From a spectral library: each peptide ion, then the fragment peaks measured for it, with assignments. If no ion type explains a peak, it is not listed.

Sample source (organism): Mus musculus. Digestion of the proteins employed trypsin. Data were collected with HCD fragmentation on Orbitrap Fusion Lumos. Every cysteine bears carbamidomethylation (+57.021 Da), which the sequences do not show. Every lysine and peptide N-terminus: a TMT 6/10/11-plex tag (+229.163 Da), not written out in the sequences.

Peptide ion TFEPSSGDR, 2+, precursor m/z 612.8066
m/z=158.0923 int=0.102 ann=y1-NH3,
m/z=175.1188 int=0.636 ann=y1,
m/z=230.1700 int=0.618 ann=cleaved tag,
m/z=303.2229 int=0.126 ann=a1,
m/z=330.1409 int=0.072 ann=y3-NH3,
m/z=331.2180 int=0.263 ann=b1,
m/z=417.1735 int=0.066 ann=y4-NH3,
m/z=444.1724 int=0.087 ann=int PSSGD,
m/z=450.2914 int=0.089 ann=a2,
m/z=478.2864 int=0.263 ann=b2,
m/z=579.3340 int=0.261 ann=a3,
m/z=600.2739 int=0.082 ann=y6-H2O,
m/z=601.2581 int=0.171 ann=y6-NH3,
m/z=603.8016 int=0.258 ann=precursor-H2O(2+),
m/z=607.3292 int=0.935 ann=b3,
m/z=618.2841 int=1.000 ann=y6,
m/z=747.3270 int=0.098 ann=y7,
m/z=763.4187 int=0.091 ann=a5,
m/z=773.4025 int=0.077 ann=b5-H2O,
m/z=791.4135 int=0.156 ann=b5,
m/z=850.4501 int=0.075 ann=a6,
m/z=878.4448 int=0.079 ann=b6,
m/z=894.3948 int=0.300 ann=y8,
m/z=935.4669 int=0.076 ann=b7,
m/z=1050.4915 int=0.323 ann=b8
Confidence: 0.99

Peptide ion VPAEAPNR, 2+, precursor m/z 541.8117
m/z=158.0921 int=0.019 ann=y1-NH3,
m/z=169.0970 int=0.026 ann=int PA,
m/z=175.1188 int=0.100 ann=y1,
m/z=212.1028 int=0.032 ann=int PN,
m/z=229.1293 int=0.034 ann=y4(2+),
m/z=230.1699 int=0.528 ann=cleaved tag,
m/z=272.1352 int=0.041 ann=y2-NH3,
m/z=298.1396 int=0.050 ann=int PAE,
m/z=301.2436 int=0.366 ann=a1,
m/z=329.2385 int=0.418 ann=b1,
m/z=369.1880 int=0.142 ann=y3-NH3,
m/z=377.6959 int=0.020 ann=y7(2+),
m/z=386.2145 int=0.051 ann=y3,
m/z=440.2248 int=0.046 ann=y4-NH3,
m/z=457.2516 int=0.290 ann=y4,
m/z=497.3286 int=0.047 ann=b3,
m/z=533.2979 int=0.031 ann=precursor-NH3(2+),
m/z=586.2943 int=0.029 ann=y5,
m/z=598.3762 int=0.045 ann=a4,
m/z=626.3705 int=0.214 ann=b4,
m/z=657.3307 int=0.044 ann=y6,
m/z=669.4130 int=0.037 ann=a5,
m/z=697.4077 int=0.166 ann=b5,
m/z=736.3718 int=0.019 ann=y7-H2O,
m/z=737.3569 int=0.094 ann=y7-NH3,
m/z=754.3835 int=1.000 ann=y7,
m/z=908.5013 int=0.021 ann=b7
Confidence: 0.99